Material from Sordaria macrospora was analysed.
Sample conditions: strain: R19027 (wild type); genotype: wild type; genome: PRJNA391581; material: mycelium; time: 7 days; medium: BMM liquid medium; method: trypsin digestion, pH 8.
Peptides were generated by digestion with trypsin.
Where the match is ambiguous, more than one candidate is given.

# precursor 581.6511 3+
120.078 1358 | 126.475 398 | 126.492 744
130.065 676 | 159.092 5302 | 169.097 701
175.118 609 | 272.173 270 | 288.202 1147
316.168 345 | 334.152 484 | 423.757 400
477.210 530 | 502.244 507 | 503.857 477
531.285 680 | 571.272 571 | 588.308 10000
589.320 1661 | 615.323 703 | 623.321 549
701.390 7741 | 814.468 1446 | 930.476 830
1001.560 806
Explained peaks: 175.118 [y1 +R] | 288.202 [y2 +L] | 531.285 [y4 +NE] | 588.308 [y5 +G] | 701.390 [y6 +L] | 814.468 [y7 +L] | 169.097 [PA internal] | 334.152 [FW internal] | 502.244 [WPAF internal] | 615.323 [PAFWL internal] | 120.078 [F immonium] | 159.092 [W immonium]
Candidate: AGIWPAFWLLGNELR (good)
PTMs: none; Chemical formula: C85H123N21O19; Calculated monoisotopic mass: 1741.9304 Da; Share of listed intensity explained: 79%; Cleavages seen: 6 of 14; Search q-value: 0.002; Source protein: GH16 domain-containing protein (SMACR_01179, A0A8S8ZQV2); Taxon: Sordaria macrospora; Measured neutral mass: 1741.931 Da; Residues whose order the peaks leave open: A1-W8, N12-E13